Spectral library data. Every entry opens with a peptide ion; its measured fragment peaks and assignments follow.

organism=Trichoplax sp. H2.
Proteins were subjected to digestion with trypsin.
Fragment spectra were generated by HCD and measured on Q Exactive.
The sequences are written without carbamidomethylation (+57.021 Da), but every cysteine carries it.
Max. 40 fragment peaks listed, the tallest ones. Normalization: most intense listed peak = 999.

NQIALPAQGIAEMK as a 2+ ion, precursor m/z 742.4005
104.944 (41), 120.081 (37), 129.102 (173) y1-H2O, 132.077 (334), 136.076 (36),
147.113 (120) y1, 173.129 (35), 184.070 (38), 185.092 (36), 185.127 (41) int. IA,
185.163 (36), 209.055 (46), 211.145 (36) int. LP, 215.114 (60) a2, 226.082 (283) b2-NH3,
243.109 (999) b2, 243.132 (58), 255.141 (37), 278.153 (49) y2, 297.156 (49) int. PAQ,
299.061 (68), 328.198 (40) a3, 339.165 (104) b3-NH3, 356.193 (504) b3, 359.022 (40),
410.203 (147) b4-NH3, 427.230 (484) b4, 467.259 (41) int. PAQGI, 478.226 (42) y4, 540.316 (52) b5,
648.331 (57) y6, 651.379 (40), 667.335 (49), 725.350 (36), 776.394 (35) y7,
944.484 (940) y9, 1057.573 (304) y10, 1128.612 (406) y11, 1129.595 (146), 1241.680 (180) y12
Probability correct: 99%

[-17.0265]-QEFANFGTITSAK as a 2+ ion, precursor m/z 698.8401
96.754 (216), 96.761 (115), 110.072 (58), 120.081 (999) imm. F, 129.102 (142) y1-H2O,
136.076 (71), 141.549 (33), 142.205 (31), 147.113 (48) y1, 157.133 (308),
158.092 (39), 165.358 (31), 175.119 (85), 179.419 (32), 183.474 (34),
185.128 (49), 191.118 (56) int. FA-CO, 201.123 (74) y2-NH3, 219.112 (34) int. FA, 229.115 (35),
305.181 (61) y3, 333.154 (46) int. FAN, 388.150 (202) b3, 403.744 (38), 406.226 (75) y4,
445.921 (38), 459.184 (48) b4, 550.795 (38), 677.378 (81) y7, 720.305 (55) b6,
752.410 (46), 824.445 (159) y8, 938.498 (52) y9
Probability correct: 99%

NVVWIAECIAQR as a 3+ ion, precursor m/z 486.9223
102.055 (365) imm. E, 110.071 (319), 112.087 (79) imm. R-NH3, 120.081 (499), 127.087 (115),
129.102 (999), 130.086 (57), 133.042 (252) imm. C(cam), 136.076 (58), 137.457 (53),
141.102 (71), 143.117 (81), 147.113 (82), 157.329 (53), 159.091 (87) imm. W,
169.097 (60), 175.118 (540) y1, 185.128 (58), 186.123 (590) a2, 187.144 (97),
197.129 (96), 199.179 (65), 201.087 (60), 201.124 (73), 207.626 (63),
214.118 (229) b2, 215.139 (82), 227.103 (75), 272.175 (71), 286.153 (116) y2-NH3,
303.177 (58) y2, 303.211 (69), 313.186 (217) b3, 324.166 (71) y5^2+, 374.213 (371) y3,
387.869 (826), 401.283 (76), 463.942 (55), 499.264 (77) b4, 647.325 (75) y5
Probability correct: 99%